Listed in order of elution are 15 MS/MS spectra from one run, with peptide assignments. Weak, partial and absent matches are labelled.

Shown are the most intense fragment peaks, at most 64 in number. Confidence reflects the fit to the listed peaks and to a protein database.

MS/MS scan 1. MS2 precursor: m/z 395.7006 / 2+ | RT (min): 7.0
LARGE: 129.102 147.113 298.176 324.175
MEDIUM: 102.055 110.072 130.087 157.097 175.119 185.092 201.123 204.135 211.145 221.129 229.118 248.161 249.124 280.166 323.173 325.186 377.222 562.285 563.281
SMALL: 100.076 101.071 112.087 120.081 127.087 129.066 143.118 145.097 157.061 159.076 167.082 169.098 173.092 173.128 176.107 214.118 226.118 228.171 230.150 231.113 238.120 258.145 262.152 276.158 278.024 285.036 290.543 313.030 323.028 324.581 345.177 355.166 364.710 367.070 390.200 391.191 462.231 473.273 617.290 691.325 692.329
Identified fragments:
  147.113 y1
  204.135 y2
  390.200 y4
  562.285 y6
  691.325 y7
  229.118 b2
  129.102 y1-H2O
  130.087 y1-NH3
  201.123 a2
  102.055 imm. E
Matches:
1. VETAADGK (99%)
Modifications: none; Theoretical neutral mass: 789.3868 Da; Precursor error: -0.3 ppm; Cleavages seen: 5 of 7

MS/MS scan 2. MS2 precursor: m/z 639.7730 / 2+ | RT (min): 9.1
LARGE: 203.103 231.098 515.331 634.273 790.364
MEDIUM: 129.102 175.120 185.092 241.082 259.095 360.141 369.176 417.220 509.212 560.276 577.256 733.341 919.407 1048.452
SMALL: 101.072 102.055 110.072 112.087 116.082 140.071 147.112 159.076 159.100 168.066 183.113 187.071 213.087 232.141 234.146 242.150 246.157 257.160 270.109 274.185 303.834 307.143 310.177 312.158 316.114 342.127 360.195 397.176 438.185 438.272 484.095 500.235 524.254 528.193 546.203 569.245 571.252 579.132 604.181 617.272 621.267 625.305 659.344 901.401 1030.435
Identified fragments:
  175.120 y1
  232.141 y2
  360.195 y4
  417.220 y5
  577.256 y6
  634.273 y7
  733.341 y8
  790.364 y9
  919.407 y10
  1048.452 y11
  231.098 b2
  360.141 b3
  546.203 b5
  901.401 y10-H2O
  1030.435 y11-H2O
  213.087 b2-H2O
  342.127 b3-H2O
  528.193 b5-H2O
  203.103 a2
  159.076 int EG-CO
  187.071 int EG
  241.082 int EE-H2O
  259.095 int EE
  316.114 int EEG
  102.055 imm. E
  112.087 imm. R-NH3
Matches:
1. TEEEGVGC[Carbamidomethyl]GGAGR (99%)
Modifications: carbamidomethylation on C8; Theoretical neutral mass: 1277.5306 Da; Precursor error: +0.6 ppm; Cleavages seen: 10 of 12

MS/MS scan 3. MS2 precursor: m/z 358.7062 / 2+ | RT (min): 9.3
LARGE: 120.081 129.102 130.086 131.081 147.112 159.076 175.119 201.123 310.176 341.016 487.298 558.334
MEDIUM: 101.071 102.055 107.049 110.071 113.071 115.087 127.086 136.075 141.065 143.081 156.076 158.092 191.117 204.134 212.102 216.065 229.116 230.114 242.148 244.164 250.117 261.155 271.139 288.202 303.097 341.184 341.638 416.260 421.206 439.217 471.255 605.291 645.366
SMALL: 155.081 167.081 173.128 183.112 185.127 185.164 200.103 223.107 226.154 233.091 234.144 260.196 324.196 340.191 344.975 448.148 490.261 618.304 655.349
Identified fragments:
  175.119 y1
  288.202 y2
  416.260 y3
  487.298 y4
  558.334 y5
  645.366 y6
  159.076 b2
  230.114 b3
  158.092 y1-NH3
  141.065 b2-H2O
  212.102 b3-H2O
  131.081 a2
  271.139 int AAQ
  101.071 imm. Q
Matches:
1. ASAAQLR (99%)
Modifications: none; Theoretical neutral mass: 715.3977 Da; Precursor error: +0.2 ppm; Cleavages seen: 6 of 6

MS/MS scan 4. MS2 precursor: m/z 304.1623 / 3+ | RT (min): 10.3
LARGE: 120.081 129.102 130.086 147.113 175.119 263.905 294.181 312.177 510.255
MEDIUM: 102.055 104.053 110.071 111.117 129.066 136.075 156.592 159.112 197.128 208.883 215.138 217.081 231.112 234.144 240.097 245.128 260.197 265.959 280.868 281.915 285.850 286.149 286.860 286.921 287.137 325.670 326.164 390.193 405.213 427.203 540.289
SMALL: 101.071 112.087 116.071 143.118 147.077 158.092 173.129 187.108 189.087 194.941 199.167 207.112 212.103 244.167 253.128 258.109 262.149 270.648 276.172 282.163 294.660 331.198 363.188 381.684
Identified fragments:
  175.119 y1
  312.177 y2
  156.592 y2^2+
  427.203 y3
  540.289 y4
  270.648 y4^2+
  158.092 y1-NH3
  325.670 y5-H2O^2+
  326.164 y5-NH3^2+
  390.193 y6-H2O^2+
  215.138 a2
  101.071 imm. Q
  102.055 imm. E
  110.071 imm. H
  112.087 imm. R-NH3
Matches:
1. LEQLDHR (90%)
Modifications: none; Theoretical neutral mass: 909.4668 Da; Precursor error: -1.9 ppm; Cleavages seen: 4 of 6

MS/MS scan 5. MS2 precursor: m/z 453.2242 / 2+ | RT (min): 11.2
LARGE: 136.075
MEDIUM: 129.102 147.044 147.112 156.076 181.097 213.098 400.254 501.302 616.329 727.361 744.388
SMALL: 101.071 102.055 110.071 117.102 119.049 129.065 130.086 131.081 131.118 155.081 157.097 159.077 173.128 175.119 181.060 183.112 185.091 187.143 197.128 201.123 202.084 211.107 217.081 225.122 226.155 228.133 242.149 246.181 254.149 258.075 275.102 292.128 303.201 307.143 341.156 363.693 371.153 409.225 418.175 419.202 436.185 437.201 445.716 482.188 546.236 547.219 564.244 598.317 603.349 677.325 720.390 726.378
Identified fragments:
  147.112 y1
  307.143 y2
  436.185 y3
  564.244 y4
  677.325 y5
  129.102 y1-H2O
  130.086 y1-NH3
  418.175 y3-H2O
  546.236 y4-H2O
  547.219 y4-NH3
  211.107 b2-H2O
  102.055 a1
  201.123 a2
  101.071 imm. Q
Matches:
1. EVLQEC[Carbamidomethyl]K (90%)
Modifications: carbamidomethylation on C6; Theoretical neutral mass: 904.4324 Da; Precursor error: +1.6 ppm; Cleavages seen: 5 of 6

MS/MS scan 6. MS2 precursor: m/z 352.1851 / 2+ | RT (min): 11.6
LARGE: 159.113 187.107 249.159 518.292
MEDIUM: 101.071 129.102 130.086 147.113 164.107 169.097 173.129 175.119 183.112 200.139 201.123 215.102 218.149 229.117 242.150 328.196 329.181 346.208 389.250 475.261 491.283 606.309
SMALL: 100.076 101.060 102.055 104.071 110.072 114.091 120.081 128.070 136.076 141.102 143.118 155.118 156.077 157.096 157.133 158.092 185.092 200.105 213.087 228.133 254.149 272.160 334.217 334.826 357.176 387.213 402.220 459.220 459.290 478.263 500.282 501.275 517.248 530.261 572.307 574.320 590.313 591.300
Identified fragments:
  147.113 y1
  242.150 b3
  129.102 y1-H2O
  130.086 y1-NH3
  143.118 a2
  102.055 imm. E
Matches:
1. VAAADEK (30%)
2. AGLDEAK (15%)
3. another sequence or form (55%)
The fragments do not clearly separate these candidates.

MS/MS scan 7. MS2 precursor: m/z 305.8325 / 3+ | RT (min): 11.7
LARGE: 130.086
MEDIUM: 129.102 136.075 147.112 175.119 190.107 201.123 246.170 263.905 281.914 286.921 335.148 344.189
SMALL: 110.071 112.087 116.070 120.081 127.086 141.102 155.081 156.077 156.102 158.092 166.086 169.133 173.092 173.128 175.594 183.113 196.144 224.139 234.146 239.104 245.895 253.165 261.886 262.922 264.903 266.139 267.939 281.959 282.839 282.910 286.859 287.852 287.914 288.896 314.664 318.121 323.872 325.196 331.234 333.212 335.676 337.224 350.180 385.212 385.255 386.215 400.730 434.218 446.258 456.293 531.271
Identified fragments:
  175.119 y1
  335.148 y2
  434.218 y3
  531.271 y4
  266.139 y4^2+
  344.189 y5^2+
  400.730 y6^2+
  158.092 y1-NH3
  318.121 y2-NH3
  335.676 y5-NH3^2+
  201.123 a2
  112.087 imm. R-NH3
Matches:
1. DIRPVC[Carbamidomethyl]R (99%)
Modifications: carbamidomethylation on C6; Theoretical neutral mass: 914.4756 Da; Precursor error: +0.1 ppm; Cleavages seen: 6 of 6

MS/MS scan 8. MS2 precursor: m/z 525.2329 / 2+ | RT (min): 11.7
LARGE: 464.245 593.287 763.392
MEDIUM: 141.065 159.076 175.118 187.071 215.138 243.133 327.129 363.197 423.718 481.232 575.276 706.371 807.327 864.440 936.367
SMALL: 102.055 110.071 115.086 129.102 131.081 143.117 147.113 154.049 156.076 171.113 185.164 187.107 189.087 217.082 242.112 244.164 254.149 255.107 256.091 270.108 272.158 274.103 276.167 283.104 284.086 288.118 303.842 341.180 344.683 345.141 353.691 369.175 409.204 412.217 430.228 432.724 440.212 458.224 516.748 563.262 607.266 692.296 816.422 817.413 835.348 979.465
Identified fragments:
  175.118 y1
  563.262 y4
  692.296 y5
  807.327 y6
  936.367 y7
  243.133 b2
  215.138 a2
  102.055 imm. E
Matches:
1. IEDEEC[Carbamidomethyl]VR (90%)
Modifications: carbamidomethylation on C6; Theoretical neutral mass: 1048.4495 Da; Precursor error: +1.6 ppm; Cleavages seen: 5 of 7
Probable co-eluting peptide: ADTGLETSTR, charge 2, m/z 525.76; its peaks: b2 187.071, y2 276.167, b3 288.118, b4 345.141, y3 363.197, b5 458.224, y4 464.245, y5 593.287, y6 706.371, y7 763.392, y8 864.440, y9 979.465

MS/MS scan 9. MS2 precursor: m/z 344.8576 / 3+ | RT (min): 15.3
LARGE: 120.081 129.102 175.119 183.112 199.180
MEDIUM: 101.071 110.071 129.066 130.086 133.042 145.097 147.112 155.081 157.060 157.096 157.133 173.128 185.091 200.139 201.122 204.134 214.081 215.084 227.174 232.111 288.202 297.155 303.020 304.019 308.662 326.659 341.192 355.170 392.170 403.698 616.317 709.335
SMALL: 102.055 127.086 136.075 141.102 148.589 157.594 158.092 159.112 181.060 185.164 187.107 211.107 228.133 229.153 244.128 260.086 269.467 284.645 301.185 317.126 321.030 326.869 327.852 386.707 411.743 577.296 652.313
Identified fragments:
  175.119 y1
  652.313 y5
  326.659 y5^2+
  709.335 y6
  355.170 y6^2+
  403.698 y7^2+
  269.467 y7^3+
  227.174 b2
  158.092 y1-NH3
  199.180 a2
  102.055 imm. E
  110.071 imm. H
Matches:
1. LLPGPENHR (98%)
Modifications: none; Theoretical neutral mass: 1031.5512 Da; Precursor error: -0.2 ppm; Cleavages seen: 4 of 8

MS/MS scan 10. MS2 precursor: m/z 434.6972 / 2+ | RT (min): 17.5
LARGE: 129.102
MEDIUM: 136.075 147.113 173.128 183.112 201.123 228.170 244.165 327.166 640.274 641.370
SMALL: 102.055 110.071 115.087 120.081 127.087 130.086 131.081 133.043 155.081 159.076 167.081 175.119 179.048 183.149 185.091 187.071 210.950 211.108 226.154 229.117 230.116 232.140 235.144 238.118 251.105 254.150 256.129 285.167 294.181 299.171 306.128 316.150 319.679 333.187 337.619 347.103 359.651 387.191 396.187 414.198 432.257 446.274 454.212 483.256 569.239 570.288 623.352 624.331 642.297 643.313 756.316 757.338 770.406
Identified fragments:
  147.113 y1
  294.181 y2
  454.212 y3
  569.239 y4
  640.274 y5
  229.117 b2
  129.102 y1-H2O
  130.086 y1-NH3
  211.108 b2-H2O
  102.055 a1
  201.123 a2
  120.081 imm. F
  133.043 imm. C(cam)
Matches:
1. EVADC[Carbamidomethyl]FK (98%)
Modifications: carbamidomethylation on C5; Theoretical neutral mass: 867.3797 Da; Precursor error: +0.2 ppm; Cleavages seen: 5 of 6

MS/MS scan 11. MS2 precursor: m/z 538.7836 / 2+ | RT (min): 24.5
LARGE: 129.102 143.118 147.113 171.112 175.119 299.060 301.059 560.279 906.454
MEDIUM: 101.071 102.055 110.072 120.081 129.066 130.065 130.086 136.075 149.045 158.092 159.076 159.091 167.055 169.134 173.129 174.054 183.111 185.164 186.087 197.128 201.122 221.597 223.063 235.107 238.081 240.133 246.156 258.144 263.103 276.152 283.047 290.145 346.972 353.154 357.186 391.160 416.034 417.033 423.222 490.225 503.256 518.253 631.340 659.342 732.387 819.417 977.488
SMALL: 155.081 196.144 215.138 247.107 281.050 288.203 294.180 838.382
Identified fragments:
  175.119 y1
  290.145 y2
  518.253 y4
  631.340 y5
  732.387 y6
  819.417 y7
  906.454 y8
  977.488 y9
  171.112 b2
  258.144 b3
  158.092 y1-NH3
  240.133 b3-H2O
  143.118 a2
Matches:
1. VASSTLLDDR (99%)
Modifications: none; Theoretical neutral mass: 1075.5510 Da; Precursor error: +1.6 ppm; Cleavages seen: 8 of 9

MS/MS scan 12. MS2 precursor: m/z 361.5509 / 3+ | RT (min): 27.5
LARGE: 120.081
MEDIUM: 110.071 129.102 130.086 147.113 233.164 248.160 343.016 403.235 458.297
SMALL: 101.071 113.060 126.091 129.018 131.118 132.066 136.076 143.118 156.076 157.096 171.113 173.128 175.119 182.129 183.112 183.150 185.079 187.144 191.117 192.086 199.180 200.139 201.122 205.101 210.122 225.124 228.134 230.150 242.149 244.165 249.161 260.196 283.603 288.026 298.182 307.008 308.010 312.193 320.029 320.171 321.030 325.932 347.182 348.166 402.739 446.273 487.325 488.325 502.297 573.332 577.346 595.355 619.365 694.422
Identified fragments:
  147.113 y1
  248.160 y2
  458.297 y4
  595.355 y5
  298.182 y5^2+
  694.422 y6
  129.102 y1-H2O
  130.086 y1-NH3
  230.150 y2-H2O
  577.346 y5-H2O
  402.739 y7-H2O^2+
  403.235 y7-NH3^2+
  233.164 a2
  200.139 int QV-CO
  228.134 int QV
  242.149 int IQ
  312.193 int PIT
  101.071 imm. Q
  110.071 imm. H
  120.081 imm. F
Matches:
1. FIQVHPITK (99%)
Modifications: none; Theoretical neutral mass: 1081.6284 Da; Precursor error: +2.3 ppm; Cleavages seen: 5 of 8

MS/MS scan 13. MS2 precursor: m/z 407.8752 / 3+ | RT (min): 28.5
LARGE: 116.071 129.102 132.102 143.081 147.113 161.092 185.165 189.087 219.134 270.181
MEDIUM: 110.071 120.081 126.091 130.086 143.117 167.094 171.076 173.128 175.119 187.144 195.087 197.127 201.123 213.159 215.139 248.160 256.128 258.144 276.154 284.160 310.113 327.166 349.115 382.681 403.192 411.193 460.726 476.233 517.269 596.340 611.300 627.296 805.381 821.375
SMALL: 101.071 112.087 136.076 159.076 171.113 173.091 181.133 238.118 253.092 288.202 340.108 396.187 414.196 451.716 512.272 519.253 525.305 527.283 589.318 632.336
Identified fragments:
  147.113 y1
  276.154 y2
  460.726 y7^2+
  517.269 y8^2+
  189.087 b2
  129.102 y1-H2O
  130.086 y1-NH3
  258.144 y2-H2O
  451.716 y7-H2O^2+
  171.076 b2-H2O
  284.160 b3-H2O
  161.092 a2
  611.300 parent^2+
Matches:
1. TSIESWIEEK (90%)
Modifications: none; Theoretical neutral mass: 1220.5925 Da; Precursor error: +9.2 ppm; Cleavages seen: 4 of 9

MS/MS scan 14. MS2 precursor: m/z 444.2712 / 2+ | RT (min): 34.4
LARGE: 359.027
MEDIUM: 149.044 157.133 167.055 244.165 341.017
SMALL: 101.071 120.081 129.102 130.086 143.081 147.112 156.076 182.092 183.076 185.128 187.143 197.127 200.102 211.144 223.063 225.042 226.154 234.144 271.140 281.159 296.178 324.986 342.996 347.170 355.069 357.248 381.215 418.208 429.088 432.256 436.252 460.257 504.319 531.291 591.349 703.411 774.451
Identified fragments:
  147.112 y1
  244.165 y2
  357.248 y3
  504.319 y4
  703.411 y6
  774.451 y7
  185.128 b2
  531.291 b5
  129.102 y1-H2O
  130.086 y1-NH3
  226.154 y2-H2O
  157.133 a2
  271.140 int AAQ
  347.170 int AQF
  418.208 int AAQF
  460.257 int AQFI
  101.071 imm. Q
  120.081 imm. F
Matches:
1. LAAQFIPK (99%)
Modifications: none; Theoretical neutral mass: 886.5276 Da; Precursor error: +0.2 ppm; Cleavages seen: 6 of 7

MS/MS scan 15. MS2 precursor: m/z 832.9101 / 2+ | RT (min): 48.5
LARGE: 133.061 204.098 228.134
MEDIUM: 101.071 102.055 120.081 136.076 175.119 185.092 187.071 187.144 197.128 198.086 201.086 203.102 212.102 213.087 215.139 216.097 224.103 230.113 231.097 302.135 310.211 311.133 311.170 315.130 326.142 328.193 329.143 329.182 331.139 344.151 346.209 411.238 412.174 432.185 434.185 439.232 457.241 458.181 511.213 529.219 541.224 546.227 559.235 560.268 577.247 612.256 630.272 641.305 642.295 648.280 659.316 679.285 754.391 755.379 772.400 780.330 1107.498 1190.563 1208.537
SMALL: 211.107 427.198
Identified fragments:
  175.119 y1
  1107.498 y9
  1208.537 y10
  215.139 b2
  197.128 b2-H2O
  310.211 b3-H2O
  187.144 a2
  102.055 imm. E
Matches:
1. ITLETDEDMVTEIR (90%)
Modifications: none; Theoretical neutral mass: 1663.7975 Da; Precursor error: +4.9 ppm; Cleavages seen: 4 of 13

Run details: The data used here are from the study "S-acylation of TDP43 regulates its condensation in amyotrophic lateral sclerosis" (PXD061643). The analysed material came from Homo sapiens. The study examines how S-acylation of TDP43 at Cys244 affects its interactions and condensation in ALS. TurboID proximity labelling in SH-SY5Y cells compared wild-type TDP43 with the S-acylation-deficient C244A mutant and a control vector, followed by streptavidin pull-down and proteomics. Experimental condition: strain: SH-SY5Y; material: cells; genotype: TurboID-TDP43 C244A mutant; extract: streptavidin pull-down. Proteolysis was carried out with trypsin. The mass spectrometer used was Q Exactive, with HCD as the fragmentation method.